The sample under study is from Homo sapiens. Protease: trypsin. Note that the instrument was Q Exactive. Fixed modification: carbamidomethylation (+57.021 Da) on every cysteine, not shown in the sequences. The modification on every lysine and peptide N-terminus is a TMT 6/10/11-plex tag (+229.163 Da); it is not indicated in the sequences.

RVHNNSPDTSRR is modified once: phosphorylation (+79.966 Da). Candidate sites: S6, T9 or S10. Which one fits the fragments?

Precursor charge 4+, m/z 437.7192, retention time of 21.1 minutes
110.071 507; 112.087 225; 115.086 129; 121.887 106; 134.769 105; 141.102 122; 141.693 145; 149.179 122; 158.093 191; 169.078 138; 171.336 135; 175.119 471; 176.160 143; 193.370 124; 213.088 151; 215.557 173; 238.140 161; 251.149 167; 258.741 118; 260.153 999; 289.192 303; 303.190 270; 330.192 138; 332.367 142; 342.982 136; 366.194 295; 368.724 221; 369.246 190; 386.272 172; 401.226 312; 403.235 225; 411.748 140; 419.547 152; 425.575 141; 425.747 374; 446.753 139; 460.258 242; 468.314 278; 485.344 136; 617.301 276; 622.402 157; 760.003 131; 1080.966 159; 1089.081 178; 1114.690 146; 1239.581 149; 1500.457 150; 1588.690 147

The assignment to S6 agrees with y4^2 at 260.153 and y6^2 at 366.194, while the assignment to T9 does not. The evidence from y4^2 at 260.153 and y6^2 at 366.194 fits S6 and not S10. The modification resides on S6; written in full, RVHNNS(ph)PDTSRR.

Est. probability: 99%
Explained peaks: 175.119 is y1, 260.153 is y4^2, 366.194 is y6^2, 386.272 is b1, 485.344 is b2, 622.402 is b3, 368.724 is b4^2, 425.747 is b5^2, 158.093 is y1-NH3, 401.226 is y3-NH3, 251.149 is y4-H2O^2, 617.301 is y5-NH3, 468.314 is b2-NH3, 303.190 is b3-NH3^2, 460.258 is b6-H3PO4^2, 213.088 is PD internal, 110.071 is H immonium, 112.087 is R-NH3 immonium